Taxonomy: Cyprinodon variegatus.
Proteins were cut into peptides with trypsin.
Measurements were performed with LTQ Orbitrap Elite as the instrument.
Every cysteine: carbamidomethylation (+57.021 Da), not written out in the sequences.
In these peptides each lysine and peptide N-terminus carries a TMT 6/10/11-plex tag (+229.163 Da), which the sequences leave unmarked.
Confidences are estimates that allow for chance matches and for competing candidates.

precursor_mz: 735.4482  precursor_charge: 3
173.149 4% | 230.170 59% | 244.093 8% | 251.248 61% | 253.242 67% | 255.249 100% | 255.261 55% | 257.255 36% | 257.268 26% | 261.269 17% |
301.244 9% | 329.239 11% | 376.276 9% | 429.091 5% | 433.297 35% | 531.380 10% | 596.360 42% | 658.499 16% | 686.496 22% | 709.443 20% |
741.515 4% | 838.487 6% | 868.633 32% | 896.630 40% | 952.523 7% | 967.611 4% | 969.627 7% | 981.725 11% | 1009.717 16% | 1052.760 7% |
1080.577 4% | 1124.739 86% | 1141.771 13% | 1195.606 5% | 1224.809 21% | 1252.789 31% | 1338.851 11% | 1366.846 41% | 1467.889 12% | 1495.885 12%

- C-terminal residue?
  It is lysine (K).

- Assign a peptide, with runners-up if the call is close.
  {"VKPLLDQNELYGK": "firm, 99%"}

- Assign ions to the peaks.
  tag ion: 230.170
int DQ: 244.093
a(1): 301.244
b(1): 329.239
y(1): 376.276
y(2): 433.297
y(3): 596.360
a(2): 658.499
b(2): 686.496
y(4): 709.443
y(5): 838.487
a(4): 868.633
b(4): 896.630
y(6): 952.523
a(5): 981.725
b(5): 1009.717
y(7): 1080.577
b(6): 1124.739
y(8): 1195.606
a(7): 1224.809
b(7): 1252.789
a(8): 1338.851
b(8): 1366.846
a(9): 1467.889
b(9): 1495.885